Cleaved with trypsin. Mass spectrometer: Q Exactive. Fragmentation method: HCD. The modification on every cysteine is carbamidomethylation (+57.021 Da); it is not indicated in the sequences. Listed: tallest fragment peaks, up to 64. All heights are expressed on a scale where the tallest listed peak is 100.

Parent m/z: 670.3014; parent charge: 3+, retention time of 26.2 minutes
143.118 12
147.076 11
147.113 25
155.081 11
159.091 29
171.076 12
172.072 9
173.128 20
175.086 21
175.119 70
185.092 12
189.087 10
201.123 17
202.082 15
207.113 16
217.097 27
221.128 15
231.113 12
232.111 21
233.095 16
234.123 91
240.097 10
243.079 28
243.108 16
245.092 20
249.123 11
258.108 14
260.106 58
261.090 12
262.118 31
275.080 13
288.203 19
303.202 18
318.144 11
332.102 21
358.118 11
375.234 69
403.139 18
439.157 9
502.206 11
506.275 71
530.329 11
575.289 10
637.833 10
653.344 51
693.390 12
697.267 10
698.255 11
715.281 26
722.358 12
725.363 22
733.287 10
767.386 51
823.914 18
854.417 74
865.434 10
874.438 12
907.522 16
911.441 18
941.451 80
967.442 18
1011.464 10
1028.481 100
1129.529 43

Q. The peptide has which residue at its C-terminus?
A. That is arginine (R).

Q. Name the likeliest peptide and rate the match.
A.
  VCNGASGSFTSSSNFMSIR	0.99

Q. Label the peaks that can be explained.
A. 171.076 is TS-H2O internal, 172.072 is NG internal, 173.128 is SI-CO internal, 175.119 is y1, 189.087 is TS internal, 201.123 is SI internal, 202.082 is SN internal, 221.128 is FT-CO internal, 231.113 is FT-H2O internal, 232.111 is a2, 234.123 is NF-CO internal, 243.108 is NGA internal, 249.123 is FT internal, 260.106 is b2, 262.118 is NF internal, 275.080 is CN internal, 288.203 is y2, 332.102 is CNG internal, 375.234 is y3, 403.139 is CNGA internal, 502.206 is b5, 506.275 is y4, 653.344 is y5, 715.281 is b8-H2O, 733.287 is b8, 767.386 is y6, 854.417 is y7, 941.451 is y8, 1011.464 is y9-NH3, 1028.481 is y9, 1129.529 is y10

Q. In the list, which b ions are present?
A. b2, b5 and b8.

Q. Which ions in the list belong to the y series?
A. y1, y2, y3, y4, y5, y6, y7, y8, y9 and y10.

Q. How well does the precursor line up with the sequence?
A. m/z (calc) = 670.2999; error = +2.2 ppm.